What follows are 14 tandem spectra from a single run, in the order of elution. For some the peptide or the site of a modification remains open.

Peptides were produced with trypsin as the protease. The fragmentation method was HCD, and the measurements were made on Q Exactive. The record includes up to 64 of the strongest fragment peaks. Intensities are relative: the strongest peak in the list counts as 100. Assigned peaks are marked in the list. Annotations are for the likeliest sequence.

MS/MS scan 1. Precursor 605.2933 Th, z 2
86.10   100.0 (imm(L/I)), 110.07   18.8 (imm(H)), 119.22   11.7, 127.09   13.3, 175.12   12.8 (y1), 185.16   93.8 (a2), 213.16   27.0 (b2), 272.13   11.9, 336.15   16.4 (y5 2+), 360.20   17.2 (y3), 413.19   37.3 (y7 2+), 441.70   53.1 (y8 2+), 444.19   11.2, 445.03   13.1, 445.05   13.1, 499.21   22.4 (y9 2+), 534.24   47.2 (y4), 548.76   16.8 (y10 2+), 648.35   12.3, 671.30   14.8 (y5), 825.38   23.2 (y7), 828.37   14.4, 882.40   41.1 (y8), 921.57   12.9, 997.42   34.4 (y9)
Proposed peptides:
* LVDGPGHC(+71.04)QGR, 90%
Monoisotopic mass: 1208.5720 Da
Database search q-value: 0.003

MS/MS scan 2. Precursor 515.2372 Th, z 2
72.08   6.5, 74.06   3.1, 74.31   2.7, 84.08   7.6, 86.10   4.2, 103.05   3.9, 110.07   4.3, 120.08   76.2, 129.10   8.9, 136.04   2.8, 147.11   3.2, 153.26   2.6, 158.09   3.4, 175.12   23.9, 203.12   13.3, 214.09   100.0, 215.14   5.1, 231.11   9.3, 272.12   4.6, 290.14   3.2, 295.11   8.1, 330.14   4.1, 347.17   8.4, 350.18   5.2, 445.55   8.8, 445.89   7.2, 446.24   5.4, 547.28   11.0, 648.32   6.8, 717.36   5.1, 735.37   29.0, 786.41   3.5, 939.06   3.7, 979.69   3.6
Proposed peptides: unassigned

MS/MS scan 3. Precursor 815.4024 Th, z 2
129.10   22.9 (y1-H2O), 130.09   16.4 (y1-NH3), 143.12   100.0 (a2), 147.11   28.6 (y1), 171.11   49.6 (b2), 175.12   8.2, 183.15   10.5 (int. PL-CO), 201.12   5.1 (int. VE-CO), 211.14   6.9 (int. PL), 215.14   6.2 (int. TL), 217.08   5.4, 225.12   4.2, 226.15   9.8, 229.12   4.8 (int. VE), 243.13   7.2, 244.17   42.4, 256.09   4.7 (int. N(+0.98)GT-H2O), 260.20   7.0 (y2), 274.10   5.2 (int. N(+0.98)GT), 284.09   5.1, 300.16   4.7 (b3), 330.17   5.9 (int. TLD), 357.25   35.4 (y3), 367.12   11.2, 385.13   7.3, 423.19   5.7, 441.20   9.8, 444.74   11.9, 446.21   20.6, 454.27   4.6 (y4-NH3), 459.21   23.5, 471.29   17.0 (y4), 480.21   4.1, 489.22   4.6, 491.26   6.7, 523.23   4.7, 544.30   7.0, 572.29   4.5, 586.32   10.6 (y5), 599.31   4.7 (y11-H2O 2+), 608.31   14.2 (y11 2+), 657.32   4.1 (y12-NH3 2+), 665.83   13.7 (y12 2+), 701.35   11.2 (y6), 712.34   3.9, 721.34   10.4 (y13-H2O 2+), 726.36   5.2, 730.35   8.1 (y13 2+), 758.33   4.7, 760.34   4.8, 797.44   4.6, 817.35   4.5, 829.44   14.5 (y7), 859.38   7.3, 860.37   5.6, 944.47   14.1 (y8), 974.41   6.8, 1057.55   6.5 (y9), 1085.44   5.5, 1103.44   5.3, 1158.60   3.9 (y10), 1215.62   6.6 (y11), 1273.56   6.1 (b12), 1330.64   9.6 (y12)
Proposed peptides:
* AVEN(+0.98)GTLDKDDNPLK, 99%
Monoisotopic mass: 1628.7893 Da
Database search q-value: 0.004

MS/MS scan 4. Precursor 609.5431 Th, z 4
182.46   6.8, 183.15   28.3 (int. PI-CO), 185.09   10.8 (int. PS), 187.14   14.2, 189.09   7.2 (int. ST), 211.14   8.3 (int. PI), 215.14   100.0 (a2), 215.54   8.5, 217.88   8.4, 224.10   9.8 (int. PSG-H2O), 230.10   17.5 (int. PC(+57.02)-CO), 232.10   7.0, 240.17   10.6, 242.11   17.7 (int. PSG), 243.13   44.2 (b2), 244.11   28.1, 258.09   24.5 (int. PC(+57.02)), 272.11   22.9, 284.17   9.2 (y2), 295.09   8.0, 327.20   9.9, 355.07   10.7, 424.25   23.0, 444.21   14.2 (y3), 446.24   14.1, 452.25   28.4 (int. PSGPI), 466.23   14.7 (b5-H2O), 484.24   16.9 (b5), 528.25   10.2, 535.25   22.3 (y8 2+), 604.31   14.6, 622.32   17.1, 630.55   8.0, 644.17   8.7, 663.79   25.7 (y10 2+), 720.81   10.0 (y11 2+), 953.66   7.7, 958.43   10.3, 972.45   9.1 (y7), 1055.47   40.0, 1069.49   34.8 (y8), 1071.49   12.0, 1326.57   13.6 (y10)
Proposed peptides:
* LEPSGPISTINPC(+57.02)PPC(+57.02)KE(+14.02)C(+57.02)HK, 25%
* LEPSGPISTINPC(+57.02)PPC(+57.02)K(+14.02)EC(+57.02)HK, 10%
* other, 65%

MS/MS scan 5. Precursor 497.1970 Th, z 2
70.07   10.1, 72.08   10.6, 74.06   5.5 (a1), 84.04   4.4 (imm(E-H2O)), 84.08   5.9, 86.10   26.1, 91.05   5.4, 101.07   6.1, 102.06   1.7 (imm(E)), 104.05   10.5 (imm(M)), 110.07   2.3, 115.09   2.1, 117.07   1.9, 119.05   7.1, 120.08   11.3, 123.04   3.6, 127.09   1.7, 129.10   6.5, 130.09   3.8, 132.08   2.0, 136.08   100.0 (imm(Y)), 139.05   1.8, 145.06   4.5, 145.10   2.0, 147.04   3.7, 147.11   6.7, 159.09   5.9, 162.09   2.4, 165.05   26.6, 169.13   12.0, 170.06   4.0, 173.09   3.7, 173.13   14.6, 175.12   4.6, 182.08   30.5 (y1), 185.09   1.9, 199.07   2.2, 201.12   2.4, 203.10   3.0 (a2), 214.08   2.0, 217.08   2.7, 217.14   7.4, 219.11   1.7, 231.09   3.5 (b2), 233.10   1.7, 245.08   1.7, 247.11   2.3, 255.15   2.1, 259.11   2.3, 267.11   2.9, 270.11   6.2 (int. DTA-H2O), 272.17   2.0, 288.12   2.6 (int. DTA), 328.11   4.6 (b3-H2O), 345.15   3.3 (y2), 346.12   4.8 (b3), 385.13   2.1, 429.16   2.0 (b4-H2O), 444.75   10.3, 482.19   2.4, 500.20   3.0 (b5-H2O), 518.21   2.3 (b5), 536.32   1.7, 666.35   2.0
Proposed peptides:
* TEDTAMYY, 95%
Monoisotopic mass: 992.3797 Da
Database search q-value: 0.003

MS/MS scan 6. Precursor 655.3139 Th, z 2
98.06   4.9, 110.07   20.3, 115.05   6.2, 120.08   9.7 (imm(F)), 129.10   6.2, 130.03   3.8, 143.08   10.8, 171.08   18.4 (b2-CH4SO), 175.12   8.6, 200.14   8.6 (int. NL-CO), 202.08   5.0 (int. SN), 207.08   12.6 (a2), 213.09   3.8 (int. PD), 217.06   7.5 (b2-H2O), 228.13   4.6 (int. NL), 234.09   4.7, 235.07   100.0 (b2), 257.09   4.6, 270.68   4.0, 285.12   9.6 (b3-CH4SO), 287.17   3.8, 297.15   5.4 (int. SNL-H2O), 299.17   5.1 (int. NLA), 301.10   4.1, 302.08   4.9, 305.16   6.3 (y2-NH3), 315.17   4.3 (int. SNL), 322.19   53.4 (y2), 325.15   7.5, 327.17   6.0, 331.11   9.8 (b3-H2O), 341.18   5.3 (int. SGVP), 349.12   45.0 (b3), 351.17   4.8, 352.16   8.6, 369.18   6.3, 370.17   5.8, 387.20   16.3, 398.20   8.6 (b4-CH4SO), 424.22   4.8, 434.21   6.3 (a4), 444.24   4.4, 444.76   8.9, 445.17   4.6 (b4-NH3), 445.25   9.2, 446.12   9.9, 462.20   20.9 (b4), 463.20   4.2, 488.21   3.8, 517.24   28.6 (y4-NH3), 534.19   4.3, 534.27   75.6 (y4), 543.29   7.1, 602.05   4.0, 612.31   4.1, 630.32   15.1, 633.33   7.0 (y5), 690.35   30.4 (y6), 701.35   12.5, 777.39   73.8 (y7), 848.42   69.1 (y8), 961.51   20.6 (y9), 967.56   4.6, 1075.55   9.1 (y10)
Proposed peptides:
* M(+15.99)SNLASGVPDRF, 99%
Monoisotopic mass: 1308.6132 Da
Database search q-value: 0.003

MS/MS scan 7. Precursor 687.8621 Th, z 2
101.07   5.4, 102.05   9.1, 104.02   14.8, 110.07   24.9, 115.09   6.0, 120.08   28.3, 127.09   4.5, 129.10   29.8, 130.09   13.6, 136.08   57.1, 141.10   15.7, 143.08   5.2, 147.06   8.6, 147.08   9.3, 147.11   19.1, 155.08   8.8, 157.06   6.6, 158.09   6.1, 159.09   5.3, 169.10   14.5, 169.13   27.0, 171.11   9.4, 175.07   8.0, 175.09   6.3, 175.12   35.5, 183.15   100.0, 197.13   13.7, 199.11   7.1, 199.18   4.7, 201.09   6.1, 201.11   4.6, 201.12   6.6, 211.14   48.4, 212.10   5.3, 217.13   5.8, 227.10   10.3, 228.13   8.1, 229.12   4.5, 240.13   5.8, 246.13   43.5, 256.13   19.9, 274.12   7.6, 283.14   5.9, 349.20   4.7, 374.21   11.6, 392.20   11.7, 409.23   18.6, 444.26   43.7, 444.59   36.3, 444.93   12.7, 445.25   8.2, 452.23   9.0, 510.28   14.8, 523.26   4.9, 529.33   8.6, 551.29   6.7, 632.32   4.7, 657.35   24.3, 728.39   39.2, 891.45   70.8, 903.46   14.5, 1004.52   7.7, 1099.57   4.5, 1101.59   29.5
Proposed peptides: none found

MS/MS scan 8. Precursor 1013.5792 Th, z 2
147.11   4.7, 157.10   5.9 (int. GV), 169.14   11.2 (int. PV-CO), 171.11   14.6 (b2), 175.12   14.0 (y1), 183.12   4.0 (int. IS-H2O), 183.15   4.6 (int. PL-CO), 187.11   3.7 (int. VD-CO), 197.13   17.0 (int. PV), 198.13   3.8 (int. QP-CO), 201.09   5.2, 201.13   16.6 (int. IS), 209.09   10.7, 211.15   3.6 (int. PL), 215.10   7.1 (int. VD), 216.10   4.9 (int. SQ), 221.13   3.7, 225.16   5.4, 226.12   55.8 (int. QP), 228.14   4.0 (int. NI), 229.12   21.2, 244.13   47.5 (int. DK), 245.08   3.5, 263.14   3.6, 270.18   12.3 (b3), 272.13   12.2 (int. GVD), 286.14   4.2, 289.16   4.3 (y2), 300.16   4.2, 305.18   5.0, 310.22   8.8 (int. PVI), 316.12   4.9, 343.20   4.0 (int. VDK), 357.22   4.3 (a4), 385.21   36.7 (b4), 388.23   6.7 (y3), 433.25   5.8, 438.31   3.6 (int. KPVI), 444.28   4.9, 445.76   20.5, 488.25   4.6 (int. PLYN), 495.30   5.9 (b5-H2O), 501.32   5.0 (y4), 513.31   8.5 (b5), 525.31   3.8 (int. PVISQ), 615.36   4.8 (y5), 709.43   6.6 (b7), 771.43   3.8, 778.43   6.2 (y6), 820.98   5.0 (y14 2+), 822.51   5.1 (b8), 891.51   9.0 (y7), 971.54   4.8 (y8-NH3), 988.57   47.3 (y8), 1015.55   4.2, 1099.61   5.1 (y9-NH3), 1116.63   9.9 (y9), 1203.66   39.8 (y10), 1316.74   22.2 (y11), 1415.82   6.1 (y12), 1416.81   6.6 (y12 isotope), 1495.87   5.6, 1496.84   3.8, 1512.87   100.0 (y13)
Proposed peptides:
* LGVDKPVISQPLYNIVNR selected as M+1, 99%
Monoisotopic mass: 2024.1419 Da
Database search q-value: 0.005

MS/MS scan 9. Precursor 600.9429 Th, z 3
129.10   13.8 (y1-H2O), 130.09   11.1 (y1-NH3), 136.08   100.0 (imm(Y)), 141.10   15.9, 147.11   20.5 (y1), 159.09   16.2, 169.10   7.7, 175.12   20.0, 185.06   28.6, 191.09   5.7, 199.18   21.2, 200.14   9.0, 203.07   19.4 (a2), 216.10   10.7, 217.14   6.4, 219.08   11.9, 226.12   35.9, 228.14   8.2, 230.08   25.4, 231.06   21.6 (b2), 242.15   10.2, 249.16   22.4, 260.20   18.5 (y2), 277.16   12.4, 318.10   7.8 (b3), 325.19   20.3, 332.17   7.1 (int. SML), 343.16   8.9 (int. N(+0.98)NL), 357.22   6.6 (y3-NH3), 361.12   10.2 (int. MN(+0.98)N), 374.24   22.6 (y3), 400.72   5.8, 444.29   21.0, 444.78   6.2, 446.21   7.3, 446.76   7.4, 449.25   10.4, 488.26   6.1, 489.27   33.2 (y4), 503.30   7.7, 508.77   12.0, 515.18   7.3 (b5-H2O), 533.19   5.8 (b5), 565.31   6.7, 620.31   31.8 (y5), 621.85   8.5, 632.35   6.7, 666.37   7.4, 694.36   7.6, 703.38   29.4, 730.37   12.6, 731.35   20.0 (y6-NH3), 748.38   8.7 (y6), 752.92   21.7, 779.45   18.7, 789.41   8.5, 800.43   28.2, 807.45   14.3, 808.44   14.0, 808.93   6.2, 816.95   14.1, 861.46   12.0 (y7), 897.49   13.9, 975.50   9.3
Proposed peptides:
* DDSQSMLYLQMN(+0.98)NLK, 95%
Monoisotopic mass: 1799.8070 Da
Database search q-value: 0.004

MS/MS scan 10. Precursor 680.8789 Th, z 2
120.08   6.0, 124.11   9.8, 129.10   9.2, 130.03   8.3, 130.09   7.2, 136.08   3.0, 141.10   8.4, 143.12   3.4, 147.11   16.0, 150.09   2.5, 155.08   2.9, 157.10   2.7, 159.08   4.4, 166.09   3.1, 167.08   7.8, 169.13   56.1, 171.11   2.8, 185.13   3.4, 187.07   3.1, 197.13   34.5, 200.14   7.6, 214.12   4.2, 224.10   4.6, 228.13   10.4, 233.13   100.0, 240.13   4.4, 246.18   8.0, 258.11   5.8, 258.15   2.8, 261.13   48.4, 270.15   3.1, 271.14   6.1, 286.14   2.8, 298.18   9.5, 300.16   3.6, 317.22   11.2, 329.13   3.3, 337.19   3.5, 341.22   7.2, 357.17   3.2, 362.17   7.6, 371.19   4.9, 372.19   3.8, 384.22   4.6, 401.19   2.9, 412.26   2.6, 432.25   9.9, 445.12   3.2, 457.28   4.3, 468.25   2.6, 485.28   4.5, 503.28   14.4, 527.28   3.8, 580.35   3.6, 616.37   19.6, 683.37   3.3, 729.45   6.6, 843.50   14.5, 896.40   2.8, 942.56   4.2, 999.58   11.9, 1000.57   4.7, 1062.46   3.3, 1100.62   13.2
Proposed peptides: no peptide assigned

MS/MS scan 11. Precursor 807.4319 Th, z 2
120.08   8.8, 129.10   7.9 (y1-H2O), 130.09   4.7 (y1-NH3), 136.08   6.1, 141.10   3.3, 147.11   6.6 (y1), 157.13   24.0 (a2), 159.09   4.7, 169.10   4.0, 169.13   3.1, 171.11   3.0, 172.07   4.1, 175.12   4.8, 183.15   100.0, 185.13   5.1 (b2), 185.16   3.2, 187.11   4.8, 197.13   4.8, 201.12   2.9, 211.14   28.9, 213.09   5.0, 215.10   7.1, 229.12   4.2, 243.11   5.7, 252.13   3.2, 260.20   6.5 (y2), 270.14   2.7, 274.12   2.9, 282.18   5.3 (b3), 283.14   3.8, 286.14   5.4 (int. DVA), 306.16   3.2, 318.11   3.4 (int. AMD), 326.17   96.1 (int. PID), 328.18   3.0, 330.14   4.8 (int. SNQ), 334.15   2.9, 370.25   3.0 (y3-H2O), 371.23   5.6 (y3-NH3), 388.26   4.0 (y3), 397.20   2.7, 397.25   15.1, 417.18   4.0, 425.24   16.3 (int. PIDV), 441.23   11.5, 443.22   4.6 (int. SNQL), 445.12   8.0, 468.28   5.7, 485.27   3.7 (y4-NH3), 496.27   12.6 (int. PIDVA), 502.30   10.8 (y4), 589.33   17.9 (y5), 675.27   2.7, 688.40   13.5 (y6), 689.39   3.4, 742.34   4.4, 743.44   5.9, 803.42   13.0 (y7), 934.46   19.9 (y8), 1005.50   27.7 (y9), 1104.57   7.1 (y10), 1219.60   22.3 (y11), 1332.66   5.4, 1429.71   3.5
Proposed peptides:
* AIPIDVAMDVSNQLK, 99%
Monoisotopic mass: 1612.8494 Da
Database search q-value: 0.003

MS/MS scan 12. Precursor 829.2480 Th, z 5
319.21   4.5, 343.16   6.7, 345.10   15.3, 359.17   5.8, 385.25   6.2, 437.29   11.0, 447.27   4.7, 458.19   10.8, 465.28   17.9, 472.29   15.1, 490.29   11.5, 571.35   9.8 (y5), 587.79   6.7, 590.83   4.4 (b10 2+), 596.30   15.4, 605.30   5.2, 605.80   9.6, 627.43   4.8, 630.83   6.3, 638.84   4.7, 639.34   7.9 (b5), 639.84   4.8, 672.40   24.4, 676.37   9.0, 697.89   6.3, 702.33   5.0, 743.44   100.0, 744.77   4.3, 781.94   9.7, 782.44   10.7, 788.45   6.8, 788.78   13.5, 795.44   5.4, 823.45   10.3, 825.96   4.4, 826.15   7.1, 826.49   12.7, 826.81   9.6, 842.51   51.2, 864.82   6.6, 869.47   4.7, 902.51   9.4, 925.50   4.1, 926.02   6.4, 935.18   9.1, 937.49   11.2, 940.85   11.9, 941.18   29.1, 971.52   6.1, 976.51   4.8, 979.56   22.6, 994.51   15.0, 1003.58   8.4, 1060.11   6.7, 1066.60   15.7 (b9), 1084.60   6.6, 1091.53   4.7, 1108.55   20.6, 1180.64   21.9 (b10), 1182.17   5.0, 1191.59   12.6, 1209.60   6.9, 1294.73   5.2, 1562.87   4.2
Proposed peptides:
* SFKLYLNSLNQTAFADTASLEATLRTDLSAAAGKPVTVR selected as M+1, 50%
* other, 50%

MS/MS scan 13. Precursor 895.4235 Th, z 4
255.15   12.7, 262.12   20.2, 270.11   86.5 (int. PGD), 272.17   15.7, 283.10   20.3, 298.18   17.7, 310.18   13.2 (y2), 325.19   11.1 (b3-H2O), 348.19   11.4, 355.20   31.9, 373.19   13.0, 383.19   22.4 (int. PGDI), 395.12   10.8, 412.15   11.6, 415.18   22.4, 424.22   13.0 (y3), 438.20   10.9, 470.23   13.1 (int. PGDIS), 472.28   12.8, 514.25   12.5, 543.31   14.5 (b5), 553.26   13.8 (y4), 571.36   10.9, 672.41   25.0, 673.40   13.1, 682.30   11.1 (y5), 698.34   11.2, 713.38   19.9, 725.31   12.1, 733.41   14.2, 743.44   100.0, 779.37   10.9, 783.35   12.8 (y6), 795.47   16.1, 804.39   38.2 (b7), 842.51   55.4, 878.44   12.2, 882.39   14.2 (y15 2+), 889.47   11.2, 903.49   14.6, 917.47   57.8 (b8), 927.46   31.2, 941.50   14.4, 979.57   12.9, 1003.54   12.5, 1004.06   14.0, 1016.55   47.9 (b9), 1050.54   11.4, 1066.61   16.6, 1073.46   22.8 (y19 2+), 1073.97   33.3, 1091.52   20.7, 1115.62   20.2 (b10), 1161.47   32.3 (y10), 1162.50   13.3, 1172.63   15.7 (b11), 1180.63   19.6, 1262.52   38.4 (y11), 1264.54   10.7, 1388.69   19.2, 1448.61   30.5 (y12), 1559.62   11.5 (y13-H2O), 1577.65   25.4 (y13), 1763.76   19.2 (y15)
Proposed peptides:
* KDVSLTC(+57.02)LVVGFNPGDISVEWTSN(-17.03)GHTEENYK, 70%
* other, 30%

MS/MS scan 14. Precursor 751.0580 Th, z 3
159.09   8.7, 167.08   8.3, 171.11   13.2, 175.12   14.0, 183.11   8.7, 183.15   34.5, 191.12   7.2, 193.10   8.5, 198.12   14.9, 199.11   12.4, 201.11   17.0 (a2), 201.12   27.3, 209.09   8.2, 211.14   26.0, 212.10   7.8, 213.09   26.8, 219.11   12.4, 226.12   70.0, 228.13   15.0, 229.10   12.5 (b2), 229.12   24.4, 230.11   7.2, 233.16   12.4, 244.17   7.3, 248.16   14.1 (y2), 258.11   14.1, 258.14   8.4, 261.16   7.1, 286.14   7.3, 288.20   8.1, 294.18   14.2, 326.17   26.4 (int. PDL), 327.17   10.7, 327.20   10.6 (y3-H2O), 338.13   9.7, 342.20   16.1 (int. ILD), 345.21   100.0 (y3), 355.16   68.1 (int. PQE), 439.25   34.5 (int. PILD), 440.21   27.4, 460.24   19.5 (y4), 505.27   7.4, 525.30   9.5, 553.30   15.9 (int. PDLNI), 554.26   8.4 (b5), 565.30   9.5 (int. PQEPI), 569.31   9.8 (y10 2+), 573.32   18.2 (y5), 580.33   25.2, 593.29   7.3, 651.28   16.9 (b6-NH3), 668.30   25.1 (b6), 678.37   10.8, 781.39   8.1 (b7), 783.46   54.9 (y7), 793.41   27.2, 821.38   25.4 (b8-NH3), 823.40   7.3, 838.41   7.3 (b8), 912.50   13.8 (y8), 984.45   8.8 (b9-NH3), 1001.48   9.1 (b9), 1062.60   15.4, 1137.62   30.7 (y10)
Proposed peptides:
* PMPDLNIGYLPQEPILDPTK, 99%
Monoisotopic mass: 2250.1606 Da
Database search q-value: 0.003